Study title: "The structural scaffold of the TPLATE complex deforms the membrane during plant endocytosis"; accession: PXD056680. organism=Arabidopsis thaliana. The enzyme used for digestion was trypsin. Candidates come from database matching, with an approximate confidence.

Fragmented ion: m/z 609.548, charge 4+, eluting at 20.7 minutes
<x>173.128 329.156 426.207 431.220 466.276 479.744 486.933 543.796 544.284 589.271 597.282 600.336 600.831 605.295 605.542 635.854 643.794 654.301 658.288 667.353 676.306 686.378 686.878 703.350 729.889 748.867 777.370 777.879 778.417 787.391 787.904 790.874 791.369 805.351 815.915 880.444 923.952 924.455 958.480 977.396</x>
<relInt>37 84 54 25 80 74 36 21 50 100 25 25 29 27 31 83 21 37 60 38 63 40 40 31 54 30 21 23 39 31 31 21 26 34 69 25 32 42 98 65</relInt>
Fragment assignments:
466.276  y4
667.353  y6 +SN
431.220  y7++ +H(+57.02)
958.480  y8 +P
479.744  y8++
543.796  y9++ +K
600.336  y10++ +L
635.854  y11++ +A
686.378  y12++ +T
729.889  y13++ +S
486.933  y13+++
815.915  y15++ +GD
544.284  y15+++
880.444  y16++ +E
923.952  y17++ +S
329.156  b3 +RGD
426.207  b4 +P
589.271  b5 +Y
676.306  b6 +S
805.351  b7 +E
977.396  b9 +GD
658.288  b6-H2O
605.295  p-NH3++++
605.542  p-NH3++++ isotope
686.878  y12++ isotope
924.455  y17++ isotope
Peptide call: RGDPYSEGDSTALKPH(+57.02)SNPPPR (0.90)
Monoisotopic mass: 2434.1625 Da
Share of listed intensity explained: 77%
Bonds covered: 14 of 21
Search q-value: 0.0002
Stretches of unproven order: R1-D3, G8-D9, S17-N18, P19-R22